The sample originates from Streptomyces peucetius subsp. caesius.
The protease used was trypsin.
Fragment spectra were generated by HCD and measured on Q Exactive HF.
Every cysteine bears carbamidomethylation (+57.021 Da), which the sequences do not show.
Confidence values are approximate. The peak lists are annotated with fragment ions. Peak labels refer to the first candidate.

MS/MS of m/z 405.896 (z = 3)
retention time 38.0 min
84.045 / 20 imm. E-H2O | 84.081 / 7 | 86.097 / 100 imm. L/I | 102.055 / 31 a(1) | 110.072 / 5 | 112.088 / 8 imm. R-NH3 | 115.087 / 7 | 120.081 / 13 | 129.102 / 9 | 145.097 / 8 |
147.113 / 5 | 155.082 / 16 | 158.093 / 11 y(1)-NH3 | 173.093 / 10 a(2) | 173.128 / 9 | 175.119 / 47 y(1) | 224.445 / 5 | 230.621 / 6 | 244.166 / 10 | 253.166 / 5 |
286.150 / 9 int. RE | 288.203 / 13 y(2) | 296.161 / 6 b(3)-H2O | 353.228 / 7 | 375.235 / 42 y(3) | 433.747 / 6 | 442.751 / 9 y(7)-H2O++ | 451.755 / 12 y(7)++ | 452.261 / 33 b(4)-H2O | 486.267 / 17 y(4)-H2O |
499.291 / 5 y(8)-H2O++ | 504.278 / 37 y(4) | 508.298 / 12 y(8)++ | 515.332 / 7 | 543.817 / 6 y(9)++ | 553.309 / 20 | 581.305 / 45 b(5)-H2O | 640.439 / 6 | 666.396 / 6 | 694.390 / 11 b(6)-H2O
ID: EALRELESLR
Confidence in the match: near certain, 99%
Runners-up: -
Elemental formula: C51H90N16O18
Explained intensity: 75%
Bonds covered: 7 of 9
Protein: GntR family transcriptional regulator (OGH68_09595, A0ABY6I414)
Position in protein: 50-59
Precursor neutral mass: 1214.666 Da